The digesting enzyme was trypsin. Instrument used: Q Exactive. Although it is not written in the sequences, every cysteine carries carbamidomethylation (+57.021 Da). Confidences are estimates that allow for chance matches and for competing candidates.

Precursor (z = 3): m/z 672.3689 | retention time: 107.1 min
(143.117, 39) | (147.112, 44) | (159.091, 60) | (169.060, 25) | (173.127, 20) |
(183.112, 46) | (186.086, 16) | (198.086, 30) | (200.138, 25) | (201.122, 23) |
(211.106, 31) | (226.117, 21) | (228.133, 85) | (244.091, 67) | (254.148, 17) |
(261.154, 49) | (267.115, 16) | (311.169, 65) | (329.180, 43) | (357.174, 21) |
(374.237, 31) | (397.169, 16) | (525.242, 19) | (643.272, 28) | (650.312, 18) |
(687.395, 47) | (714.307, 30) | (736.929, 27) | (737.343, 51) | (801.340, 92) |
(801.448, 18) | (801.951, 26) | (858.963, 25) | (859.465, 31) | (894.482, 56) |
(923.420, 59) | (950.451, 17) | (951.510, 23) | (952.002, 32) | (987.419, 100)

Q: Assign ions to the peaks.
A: 147.11: y_1 +K, 261.15: y_2 +N, 374.24: y_3 +L, 687.40: y_12^2, 736.93: y_13^2 +V, 801.45: y_14^2 +E, 858.96: y_15^2 +D, 894.48: y_16^2 +A, 951.51: y_17^2 +N, 228.13: b_2 +LN, 211.11: b_2-NH3, 397.17: b_4-NH3, 200.14: a_2, 801.95: y_14^2 M+1, 859.47: y_15^2 M+1

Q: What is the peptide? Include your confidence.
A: LNADEVSLRPAQSFILNK, probability 0.99

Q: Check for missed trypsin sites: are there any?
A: The peptide contains none.

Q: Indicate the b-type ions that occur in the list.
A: b2.